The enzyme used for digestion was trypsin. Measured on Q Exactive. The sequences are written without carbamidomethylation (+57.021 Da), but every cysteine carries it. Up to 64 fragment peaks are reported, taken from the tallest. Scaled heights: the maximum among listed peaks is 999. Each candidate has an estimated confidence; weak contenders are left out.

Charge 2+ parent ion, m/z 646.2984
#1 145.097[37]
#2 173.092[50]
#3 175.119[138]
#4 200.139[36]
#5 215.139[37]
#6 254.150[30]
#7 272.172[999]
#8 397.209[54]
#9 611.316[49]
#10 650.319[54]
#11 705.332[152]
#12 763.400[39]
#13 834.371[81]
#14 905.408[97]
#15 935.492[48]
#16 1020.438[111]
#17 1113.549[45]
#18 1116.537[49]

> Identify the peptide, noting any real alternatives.
ATVDAEGNFDPR, 99%

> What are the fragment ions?
- y1 +R, 175.119
- y2 +P, 272.172
- y6, 705.332
- y7 +E, 834.371
- b2 +AT, 173.092
- b9, 905.408
- b10 +D, 1020.438
- b3-H2O, 254.150
- a2, 145.097

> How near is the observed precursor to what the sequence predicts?
Theoretical m/z = 646.2993, thus error = -1.4 ppm.

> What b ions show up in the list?
b2, b9 and b10.

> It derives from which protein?
Ryanodine receptor 1 (Ryr1, E9PZQ0), residues 2728 to 2739.